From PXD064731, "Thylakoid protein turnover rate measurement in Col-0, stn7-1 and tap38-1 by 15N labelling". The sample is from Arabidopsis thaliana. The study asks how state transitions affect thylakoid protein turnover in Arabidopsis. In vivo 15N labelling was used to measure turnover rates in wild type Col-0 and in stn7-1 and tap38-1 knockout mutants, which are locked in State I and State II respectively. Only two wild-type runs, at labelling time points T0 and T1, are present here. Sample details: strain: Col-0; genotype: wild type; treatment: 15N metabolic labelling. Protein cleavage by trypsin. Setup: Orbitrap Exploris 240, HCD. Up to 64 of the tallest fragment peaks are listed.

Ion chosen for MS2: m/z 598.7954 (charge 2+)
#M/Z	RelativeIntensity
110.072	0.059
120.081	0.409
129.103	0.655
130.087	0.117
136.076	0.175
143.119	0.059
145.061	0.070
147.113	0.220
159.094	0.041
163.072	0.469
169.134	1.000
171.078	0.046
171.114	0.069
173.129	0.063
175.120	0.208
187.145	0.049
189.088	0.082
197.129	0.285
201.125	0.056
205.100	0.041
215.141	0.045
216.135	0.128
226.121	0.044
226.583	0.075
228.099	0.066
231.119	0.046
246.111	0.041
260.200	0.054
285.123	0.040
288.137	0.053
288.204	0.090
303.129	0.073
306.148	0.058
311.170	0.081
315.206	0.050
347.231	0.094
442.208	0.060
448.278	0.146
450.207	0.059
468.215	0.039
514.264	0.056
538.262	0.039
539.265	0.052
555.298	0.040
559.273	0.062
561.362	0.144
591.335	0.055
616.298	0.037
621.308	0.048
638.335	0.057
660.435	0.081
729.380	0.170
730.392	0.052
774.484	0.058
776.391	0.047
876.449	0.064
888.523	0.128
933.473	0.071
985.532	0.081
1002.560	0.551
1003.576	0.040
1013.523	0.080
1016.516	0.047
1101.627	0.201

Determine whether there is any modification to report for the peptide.
No, none to report.

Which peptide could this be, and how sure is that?
SKVEDGIFGTSG
Match confidence: 99%
Not ruled out: none in contention

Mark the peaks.
163.072 = y2; 120.081 = immonium F; 729.380 = b7; 216.135 = b2; 303.129 = y4-H2O; 933.473 = b9; 145.061 = y2-H2O; 876.449 = b8; 559.273 = b5; 450.207 = y5-H2O; 306.148 = internal FGT; 288.137 = internal FGT-H2O; 315.206 = b3; 1016.516 = b10-H2O; 246.111 = y3-H2O; 468.215 = y5; 616.298 = b6

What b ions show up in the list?
b2, b3, b5, b6, b7, b8 and b9.

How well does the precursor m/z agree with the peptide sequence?
The error is +3.5 ppm, given a calculated m/z of 598.7933.

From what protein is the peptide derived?
Photosystem II 22 kDa protein, chloroplastic (PSBS, Q9XF91), residues 70 to 81 (other genes whose proteins hold it: 2).

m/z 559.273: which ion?
m/z 559.273 = b5; the first 5 residues (SKVED), charge 1+.